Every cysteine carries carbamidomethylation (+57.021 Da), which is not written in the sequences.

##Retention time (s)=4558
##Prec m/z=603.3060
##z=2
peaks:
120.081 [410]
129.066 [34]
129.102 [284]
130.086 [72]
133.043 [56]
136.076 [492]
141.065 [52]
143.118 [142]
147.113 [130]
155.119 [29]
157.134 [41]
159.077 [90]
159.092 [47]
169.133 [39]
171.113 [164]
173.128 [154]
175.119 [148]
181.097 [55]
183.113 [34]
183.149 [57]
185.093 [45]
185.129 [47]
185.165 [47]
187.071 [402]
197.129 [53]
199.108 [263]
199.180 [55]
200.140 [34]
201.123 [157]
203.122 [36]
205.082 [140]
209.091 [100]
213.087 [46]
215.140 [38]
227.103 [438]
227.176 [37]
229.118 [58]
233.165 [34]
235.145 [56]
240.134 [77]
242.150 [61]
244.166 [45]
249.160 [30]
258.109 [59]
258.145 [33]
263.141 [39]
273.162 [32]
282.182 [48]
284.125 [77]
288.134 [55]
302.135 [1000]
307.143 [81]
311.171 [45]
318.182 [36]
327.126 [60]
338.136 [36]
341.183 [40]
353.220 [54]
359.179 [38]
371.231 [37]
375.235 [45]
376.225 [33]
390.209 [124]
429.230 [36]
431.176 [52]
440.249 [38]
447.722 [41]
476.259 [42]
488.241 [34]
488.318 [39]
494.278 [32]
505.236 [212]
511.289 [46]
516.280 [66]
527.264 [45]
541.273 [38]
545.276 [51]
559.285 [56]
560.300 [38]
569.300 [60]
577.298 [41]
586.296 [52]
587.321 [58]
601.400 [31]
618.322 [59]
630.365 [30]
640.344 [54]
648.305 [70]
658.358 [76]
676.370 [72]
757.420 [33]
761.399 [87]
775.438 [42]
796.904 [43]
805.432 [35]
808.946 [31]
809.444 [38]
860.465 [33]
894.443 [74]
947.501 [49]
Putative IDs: {"VAFSASLVEPEG": "99%"}
Mods: none; Chemical formula: C54H84N12O19; Theoretical neutral mass: 1204.5976 Da; Mass error: -0.1 ppm; Intensity explained: 32%; Cleavages seen: 7 of 11; Source protein: C1q domain-containing protein (LOC127368403, A0A8C4E9R9); Location: 52-63; Taxon: Dicentrarchus labrax; Cleavage: one end was not made by the enzyme; Residues whose order the peaks leave open: V1-A2, S4-A5, S6-L7, E11-G12
Explained peaks: {"205.082": "y2", "302.135": "y3", "431.176": "y4", "171.113": "b2", "318.182": "b3", "476.259": "b5", "676.370": "b7", "775.438": "b8", "187.071": "y2-H2O", "284.125": "y3-H2O", "545.276": "b6-H2O", "658.358": "b7-H2O", "757.420": "b8-H2O", "143.118": "a2", "371.231": "int(ASLV)", "120.081": "Imm-F"}

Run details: Sample origin: Dicentrarchus labrax. Serum proteins run briefly into SDS-PAGE, excised as a single band, trypsin digested; peptides separated by reverse-phase nanoLC (Vanquish Neo) and analysed label-free on an Orbitrap Exploris 480. Protease: trypsin. What were the spectra measured on? Orbitrap Exploris 480.